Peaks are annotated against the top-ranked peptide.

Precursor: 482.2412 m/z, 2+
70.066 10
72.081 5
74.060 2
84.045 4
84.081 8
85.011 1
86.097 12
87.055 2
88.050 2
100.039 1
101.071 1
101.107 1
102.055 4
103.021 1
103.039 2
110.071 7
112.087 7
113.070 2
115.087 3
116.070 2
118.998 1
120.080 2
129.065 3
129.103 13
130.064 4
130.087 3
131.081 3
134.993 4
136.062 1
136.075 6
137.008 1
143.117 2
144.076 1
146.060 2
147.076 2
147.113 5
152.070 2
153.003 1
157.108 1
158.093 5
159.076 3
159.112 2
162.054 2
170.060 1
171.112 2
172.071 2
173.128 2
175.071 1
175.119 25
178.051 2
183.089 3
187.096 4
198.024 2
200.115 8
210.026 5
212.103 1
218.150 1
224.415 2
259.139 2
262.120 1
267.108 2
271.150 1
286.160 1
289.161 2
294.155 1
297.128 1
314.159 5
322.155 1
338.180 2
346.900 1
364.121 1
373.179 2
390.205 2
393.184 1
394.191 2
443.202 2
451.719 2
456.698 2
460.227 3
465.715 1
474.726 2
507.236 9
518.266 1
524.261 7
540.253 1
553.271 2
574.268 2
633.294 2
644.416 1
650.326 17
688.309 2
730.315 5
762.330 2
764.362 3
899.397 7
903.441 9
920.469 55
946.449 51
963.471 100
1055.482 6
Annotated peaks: y1 at 175.119; y3 at 390.205; y4 at 553.271; y5 at 650.326; y6 at 764.362; b1 at 200.115; b2 at 314.159; b4 at 574.268; b5 at 688.309; y1-H2O at 157.108; y1-NH3 at 158.093; y2-NH3 at 259.139; y3-NH3 at 373.179; y5-NH3 at 633.294; b2-NH3 at 297.128; b3-NH3 at 394.191; a2 at 286.160; p at 963.471; Imm-P at 70.066; Imm-T at 74.060; Imm-N at 87.055; Imm-R-NH3 at 112.087; Imm-Y at 136.075
Leading candidate: [Carbamyl]-RNPYNTR, likely
Observed mass: 962.468 Da

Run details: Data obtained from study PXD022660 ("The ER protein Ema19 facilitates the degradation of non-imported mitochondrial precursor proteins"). Species listed for the study: Chlamydomonas reinhardtii and Saccharomyces cerevisiae. Experimental condition: material: cell lysate; medium: full medium with 2% glucose; extract: GFP-Trap co-immunoprecipitation, on-bead tryptic digest. Protein digestion was performed with trypsin. Source instrument: Q Exactive HF. Where isotope peaks gave a fragment's charge, it was converted to its singly charged m/z.